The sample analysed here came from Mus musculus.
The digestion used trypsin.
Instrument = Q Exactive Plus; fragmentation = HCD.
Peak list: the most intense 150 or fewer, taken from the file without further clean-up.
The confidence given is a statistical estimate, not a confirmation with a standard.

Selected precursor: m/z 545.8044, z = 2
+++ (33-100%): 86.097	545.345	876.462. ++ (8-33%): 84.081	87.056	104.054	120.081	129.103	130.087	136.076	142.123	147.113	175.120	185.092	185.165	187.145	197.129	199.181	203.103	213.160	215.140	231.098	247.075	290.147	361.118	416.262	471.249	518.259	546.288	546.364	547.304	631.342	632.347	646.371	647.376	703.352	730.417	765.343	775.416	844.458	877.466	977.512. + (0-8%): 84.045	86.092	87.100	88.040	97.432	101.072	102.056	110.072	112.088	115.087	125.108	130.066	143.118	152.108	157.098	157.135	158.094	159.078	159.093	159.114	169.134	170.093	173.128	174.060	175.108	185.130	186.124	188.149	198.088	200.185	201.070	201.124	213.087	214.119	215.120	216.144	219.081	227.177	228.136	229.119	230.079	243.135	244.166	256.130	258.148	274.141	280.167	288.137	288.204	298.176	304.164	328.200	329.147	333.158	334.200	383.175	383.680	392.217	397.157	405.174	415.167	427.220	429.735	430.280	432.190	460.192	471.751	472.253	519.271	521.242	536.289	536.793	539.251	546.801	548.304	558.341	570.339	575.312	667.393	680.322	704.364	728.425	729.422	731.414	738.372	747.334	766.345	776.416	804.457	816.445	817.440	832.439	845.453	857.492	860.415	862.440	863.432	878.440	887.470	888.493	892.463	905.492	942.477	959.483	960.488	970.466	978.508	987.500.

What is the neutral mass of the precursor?
From (m/z − 1.00728) × 2 we get 1089.594 Da.

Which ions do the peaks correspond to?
{"175.120": "y1", "288.204": "y2", "416.262": "y3", "646.371": "y5", "775.416": "y6", "876.462": "y7", "977.512": "y8", "215.140": "b2", "158.094": "y1-NH3", "429.735": "y7-H2O^2", "197.129": "b2-H2O", "298.176": "b3-H2O", "427.220": "b4-H2O", "187.145": "a2", "84.045": "E-H2O immonium", "86.097": "L/I immonium", "101.072": "Q immonium", "102.056": "E immonium", "104.054": "M immonium", "112.088": "R-NH3 immonium", "87.100": "L/I immonium M+1", "188.149": "a2 M+1", "216.144": "b2 M+1", "647.376": "y5 M+1", "776.416": "y6 M+1", "877.466": "y7 M+1", "978.508": "y8 M+1"}

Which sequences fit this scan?
- LTTEVMQIR, 0.99

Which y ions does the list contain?
y1, y2, y3, y5, y6, y7 and y8.

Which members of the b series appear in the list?
b2.